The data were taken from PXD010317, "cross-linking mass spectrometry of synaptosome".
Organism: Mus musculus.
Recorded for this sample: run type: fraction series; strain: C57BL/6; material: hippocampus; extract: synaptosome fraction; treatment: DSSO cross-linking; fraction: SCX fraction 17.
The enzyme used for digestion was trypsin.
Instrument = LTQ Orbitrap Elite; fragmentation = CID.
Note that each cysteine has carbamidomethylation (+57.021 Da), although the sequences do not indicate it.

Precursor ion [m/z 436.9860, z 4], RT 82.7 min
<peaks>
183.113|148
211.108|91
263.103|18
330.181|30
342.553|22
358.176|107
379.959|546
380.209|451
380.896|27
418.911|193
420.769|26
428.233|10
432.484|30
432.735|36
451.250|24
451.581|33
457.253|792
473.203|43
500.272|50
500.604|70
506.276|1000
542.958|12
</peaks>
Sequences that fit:
1. EVFDNDGKPRVDILK [90%]
Elemental formula: C77H125N21O25; Share of listed intensity explained: 90%; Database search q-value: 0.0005; From protein: Protein phosphatase 3 catalytic subunit alpha (Ppp3ca, P63328); Taxon: Mus musculus
Marked peaks:
420.77 → y7++
342.55 → y9+++
380.90 → y10+++
418.91 → y11+++
457.25 → y12+++
506.28 → y13+++
379.96 → y13++++
211.11 → b2-H2O
358.18 → b3-H2O
473.20 → b4-H2O
432.48 → p-H2O++++
263.10 → int(FD)
380.21 → y13++++ isotope
432.74 → p-H2O++++ isotope